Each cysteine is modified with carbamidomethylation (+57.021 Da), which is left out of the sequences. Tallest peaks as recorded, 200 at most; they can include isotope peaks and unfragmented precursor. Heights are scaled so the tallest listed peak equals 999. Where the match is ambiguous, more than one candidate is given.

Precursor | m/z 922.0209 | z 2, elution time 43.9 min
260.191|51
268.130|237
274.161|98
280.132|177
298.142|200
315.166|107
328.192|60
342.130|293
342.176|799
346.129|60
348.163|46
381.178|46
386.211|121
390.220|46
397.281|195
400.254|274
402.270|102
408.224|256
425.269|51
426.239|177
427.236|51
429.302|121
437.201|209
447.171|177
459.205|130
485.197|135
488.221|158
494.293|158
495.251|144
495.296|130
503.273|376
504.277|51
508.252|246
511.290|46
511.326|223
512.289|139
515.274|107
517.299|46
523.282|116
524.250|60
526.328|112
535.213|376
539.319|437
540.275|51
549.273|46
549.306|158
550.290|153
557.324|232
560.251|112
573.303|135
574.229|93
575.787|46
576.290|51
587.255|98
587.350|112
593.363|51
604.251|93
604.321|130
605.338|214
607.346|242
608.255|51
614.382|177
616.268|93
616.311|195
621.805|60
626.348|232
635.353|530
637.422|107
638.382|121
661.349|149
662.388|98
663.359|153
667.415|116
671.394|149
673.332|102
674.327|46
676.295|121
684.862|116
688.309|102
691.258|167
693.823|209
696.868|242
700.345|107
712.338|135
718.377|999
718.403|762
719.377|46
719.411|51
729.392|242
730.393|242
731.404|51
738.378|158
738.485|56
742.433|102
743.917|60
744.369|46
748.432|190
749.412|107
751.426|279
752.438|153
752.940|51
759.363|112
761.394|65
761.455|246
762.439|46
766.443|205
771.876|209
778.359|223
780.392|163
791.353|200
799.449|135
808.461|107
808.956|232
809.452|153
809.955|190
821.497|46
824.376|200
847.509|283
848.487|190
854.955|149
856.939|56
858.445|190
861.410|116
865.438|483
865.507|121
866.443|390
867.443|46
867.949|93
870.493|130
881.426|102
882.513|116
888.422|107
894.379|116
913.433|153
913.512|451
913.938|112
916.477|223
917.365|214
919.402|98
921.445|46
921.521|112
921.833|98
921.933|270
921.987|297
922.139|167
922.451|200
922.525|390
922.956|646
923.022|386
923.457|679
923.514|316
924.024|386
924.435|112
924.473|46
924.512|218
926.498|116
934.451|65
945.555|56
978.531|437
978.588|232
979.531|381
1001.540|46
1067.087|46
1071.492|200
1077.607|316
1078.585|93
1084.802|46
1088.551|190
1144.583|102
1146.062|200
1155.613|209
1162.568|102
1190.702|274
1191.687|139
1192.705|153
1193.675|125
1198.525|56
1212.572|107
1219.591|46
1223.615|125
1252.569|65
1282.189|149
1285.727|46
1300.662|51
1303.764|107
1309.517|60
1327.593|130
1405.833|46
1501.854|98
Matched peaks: 718.377 = y8, 342.176 = b3, 635.353 = b6-H2O, 865.438 = y9, 913.512 = precursor-NH3 2+, 978.531 = y10, 866.443 = y9 isotope, 979.531 = y10 isotope, 503.273 = y5, 1077.607 = y11, 847.509 = b8-H2O, 751.426 = y15 2+, 978.588 = b9, 766.443 = b7, 748.432 = b7-H2O, 848.487 = b8-NH3, 661.349 = y7, 799.449 = y16-H2O 2+, 604.321 = y6, 865.507 = b8, 637.422 = internal PTIIVI, 749.412 = b7-NH3, 808.461 = y16 2+, 1303.764 = y13, 742.433 = y15-H2O 2+, 1501.854 = y15, 504.277 = y5 isotope, 540.275 = b5, 719.377 = y8 isotope, 867.443 = y9 2nd isotope, 1285.727 = y13-H2O
Rank 1: NINPTIIVIFGGTGDLAK 90%
Modified residues: none; Theoretical neutral mass: 1842.0251 Da; Bonds covered: 10 of 17; Order not fixed by the main ion series: N1-I2, P4-T5, G14-K18

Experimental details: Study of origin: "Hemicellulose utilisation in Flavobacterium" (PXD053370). Sample: Flavobacterium sp. F52. Conditions of this sample: material: whole cells; medium: minimal A medium with glucose. Digestion enzyme: trypsin. Spectra from Orbitrap Fusion.